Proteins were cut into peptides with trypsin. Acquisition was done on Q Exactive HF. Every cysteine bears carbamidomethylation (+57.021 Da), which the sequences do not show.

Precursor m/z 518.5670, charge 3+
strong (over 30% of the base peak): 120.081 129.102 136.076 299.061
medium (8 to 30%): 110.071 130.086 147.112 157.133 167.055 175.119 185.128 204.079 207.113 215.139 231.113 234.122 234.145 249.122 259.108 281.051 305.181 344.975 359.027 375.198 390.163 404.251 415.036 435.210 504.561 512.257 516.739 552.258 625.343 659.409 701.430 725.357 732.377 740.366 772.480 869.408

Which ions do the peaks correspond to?
175.119 y1 +R; 375.198 y3 +AE; 512.257 y4 +H; 625.343 y5 +L; 740.366 y6 +D; 869.408 y7 +E; 435.210 y7 2+; 516.739 y8 2+ +Y; 552.258 y9 2+ +A; 259.108 b2-H2O; 249.122 a2; 110.071 imm H; 120.081 imm F; 136.076 imm Y

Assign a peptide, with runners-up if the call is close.
EFSSAYEDLHAER
Reliability: confident, 99%

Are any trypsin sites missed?
Zero.

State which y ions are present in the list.
y1, y3, y4, y5, y6, y7, y8 and y9.